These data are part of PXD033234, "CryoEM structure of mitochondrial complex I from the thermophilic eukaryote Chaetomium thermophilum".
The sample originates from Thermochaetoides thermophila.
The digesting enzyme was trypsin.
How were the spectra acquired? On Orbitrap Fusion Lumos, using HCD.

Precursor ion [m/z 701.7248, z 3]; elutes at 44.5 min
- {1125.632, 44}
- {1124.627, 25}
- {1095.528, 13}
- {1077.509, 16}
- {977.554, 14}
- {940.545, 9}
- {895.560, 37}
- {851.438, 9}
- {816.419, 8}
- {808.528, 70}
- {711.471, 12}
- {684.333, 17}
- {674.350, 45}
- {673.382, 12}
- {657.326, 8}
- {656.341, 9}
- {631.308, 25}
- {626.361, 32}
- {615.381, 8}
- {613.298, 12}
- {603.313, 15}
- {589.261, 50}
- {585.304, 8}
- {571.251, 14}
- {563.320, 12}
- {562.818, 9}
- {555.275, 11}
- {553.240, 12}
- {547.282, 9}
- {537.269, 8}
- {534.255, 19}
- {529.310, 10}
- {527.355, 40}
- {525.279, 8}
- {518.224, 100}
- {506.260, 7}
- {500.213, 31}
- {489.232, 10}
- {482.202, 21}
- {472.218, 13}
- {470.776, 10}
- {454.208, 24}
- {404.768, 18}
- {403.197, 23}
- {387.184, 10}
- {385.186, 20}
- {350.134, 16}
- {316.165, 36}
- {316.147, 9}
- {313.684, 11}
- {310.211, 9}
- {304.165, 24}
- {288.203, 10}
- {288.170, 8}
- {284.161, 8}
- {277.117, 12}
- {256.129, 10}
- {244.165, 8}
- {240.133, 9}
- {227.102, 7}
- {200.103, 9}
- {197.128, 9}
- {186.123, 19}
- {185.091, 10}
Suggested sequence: GKNPQPDWATISPALPVLAK [very likely]
Elemental formula: C97H155N25O27
Precursor error: +0.1 ppm
Share of listed intensity explained: 25%
Bond coverage: 7 of 19
Observed mass: 2102.153 Da
Peaks accounted for: 186.123 = b2; 256.129 = int(SPA); 310.211 = int(LPV); 404.768 = y8(2+); 489.232 = b9-NH3(2+); 525.279 = b5; 527.355 = y5; 571.251 = int(PDWAT); 684.333 = int(PDWATI); 711.471 = y7; 808.528 = y8; 895.560 = y9; 1077.509 = b10-H2O; 1095.528 = b10
Probably mixed in: AGAFEVGFVVPSPEVAATKPK (3+), giving 200.103 = b3; 244.165 = y2; 615.381 = y6; 940.545 = y9; 1124.627 = y11